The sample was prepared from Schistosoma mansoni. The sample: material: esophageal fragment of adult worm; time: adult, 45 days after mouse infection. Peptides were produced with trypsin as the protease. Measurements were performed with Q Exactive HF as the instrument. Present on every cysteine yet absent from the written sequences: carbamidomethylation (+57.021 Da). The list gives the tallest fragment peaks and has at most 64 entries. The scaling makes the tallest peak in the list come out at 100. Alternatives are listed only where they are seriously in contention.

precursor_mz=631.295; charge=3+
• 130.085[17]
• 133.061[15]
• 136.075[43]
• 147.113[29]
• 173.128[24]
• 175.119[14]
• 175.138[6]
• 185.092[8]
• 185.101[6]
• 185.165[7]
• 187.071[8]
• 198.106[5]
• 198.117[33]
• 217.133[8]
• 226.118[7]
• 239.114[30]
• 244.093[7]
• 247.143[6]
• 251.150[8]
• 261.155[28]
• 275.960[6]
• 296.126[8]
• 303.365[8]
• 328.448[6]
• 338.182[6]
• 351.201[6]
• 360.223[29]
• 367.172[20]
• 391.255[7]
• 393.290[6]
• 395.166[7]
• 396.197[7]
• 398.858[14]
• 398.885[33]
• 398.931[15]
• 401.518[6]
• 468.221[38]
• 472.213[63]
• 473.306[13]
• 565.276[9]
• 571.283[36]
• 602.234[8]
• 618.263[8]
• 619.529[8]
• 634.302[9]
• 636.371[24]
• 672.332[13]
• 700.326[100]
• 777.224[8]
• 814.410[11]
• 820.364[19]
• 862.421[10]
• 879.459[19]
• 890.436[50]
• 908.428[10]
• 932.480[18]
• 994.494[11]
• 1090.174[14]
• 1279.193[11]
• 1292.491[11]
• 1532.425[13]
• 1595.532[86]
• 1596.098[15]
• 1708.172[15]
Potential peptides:
#1 THQTPFGEDNEYIVNK | very high
Modifications: none | Monoisotopic mass: 1890.8748 Da | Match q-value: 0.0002 | Source protein: Gamma-glutamyltransferase-like protein 3 (T03 family) (A0A3Q0KIW6) | Residues: 22-37 | Protein's organism: Schistosoma mansoni | Neutral mass: 1890.863 Da | Order not shown by the fragments: T1-H2, F6-E8, N10-E11
Explained peaks: 147.113 (y1); 261.155 (y2); 360.223 (y3); 473.306 (y4); 636.371 (y5); 879.459 (y7); 994.494 (y8); 239.114 (b2); 367.172 (b3); 468.221 (b4); 565.276 (b5); 130.085 (y1-NH3); 862.421 (y7-NH3); 136.075 (imm Y)